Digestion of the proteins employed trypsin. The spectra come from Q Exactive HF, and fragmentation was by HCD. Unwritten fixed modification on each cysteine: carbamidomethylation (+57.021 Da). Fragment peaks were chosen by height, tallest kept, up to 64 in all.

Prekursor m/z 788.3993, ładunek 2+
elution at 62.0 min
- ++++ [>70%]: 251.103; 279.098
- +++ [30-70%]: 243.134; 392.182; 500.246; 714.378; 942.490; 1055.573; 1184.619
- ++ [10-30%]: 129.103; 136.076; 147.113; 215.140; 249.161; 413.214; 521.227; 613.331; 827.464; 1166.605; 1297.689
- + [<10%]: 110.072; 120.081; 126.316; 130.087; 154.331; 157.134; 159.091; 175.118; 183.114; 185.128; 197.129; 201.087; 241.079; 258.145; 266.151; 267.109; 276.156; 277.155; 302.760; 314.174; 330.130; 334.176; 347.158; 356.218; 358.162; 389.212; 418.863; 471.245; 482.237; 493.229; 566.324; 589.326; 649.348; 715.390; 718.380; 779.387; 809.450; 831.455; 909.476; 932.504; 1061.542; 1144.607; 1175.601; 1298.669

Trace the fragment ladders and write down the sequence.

The precursor at m/z 788.3993 with charge 2+ has a neutral mass of 1574.784 Da.

The y series goes from the C-terminus, and its starting value is water plus a proton (19.018):
y1 147.113: +128.095 = K
y2 276.156: +129.043 = E
y3 413.214: +137.058 = H
y4 500.246: +87.032 = S
y5 613.331: +113.085 = L/I
y6 714.378: +101.047 = T
y7 827.464: +113.086 = L/I
y8 942.490: +115.026 = D
y9 1055.573: +113.083 = L/I
y10 1184.619: +129.046 = E
y11 1297.689: +113.070 = L/I
Remainder from the last y ion to MH+: 278.10 = a gap, perhaps D + Y, or F + M

Beginning at a proton (1.007), read the b ions from the N-terminus:
b2 279.098: +278.091 = a gap, perhaps D + Y, or F + M, or M + M(+15.99)
b3 392.182: +113.084 = L/I
b4 521.227: +129.045 = E

From these steps alone: (278.091 Da)LELDLTLSHEK. Mass does not tell L from I, so L stands for either.

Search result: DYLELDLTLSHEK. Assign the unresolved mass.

The gap of 278.091 is DY, calculated 278.090.
Whole peptide: calculated 1574.783 Da, measured 1574.784.

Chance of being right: 99%
Ion assignments:
a_2	251.103
b_2	279.098
y_9	1055.573
y_8	942.490
y_10	1184.619
int(LE)	243.134
b_3	392.182
y_4	500.246
y_6	714.378
imm(Y)	136.076
y_7	827.464
y_3	413.214
int(LT)	215.140
int(YL-28)	249.161
b_4	521.227
y_1	147.113
y_11	1297.689
y_5	613.331
y_10-18	1166.605
y_1-18	129.103
int(LT-18)	197.129
y_2-18	258.145
int(YL)	277.155
int(HE)	267.109
y_2	276.156
y_1-17	130.087
y_7-18	809.450
int(ELD)	358.162
int(LELD)	471.245
y_11^2	649.348
imm(H)	110.072
a_4	493.229
precursor-18^2	779.387
int(LEL)	356.218
y_4-18	482.237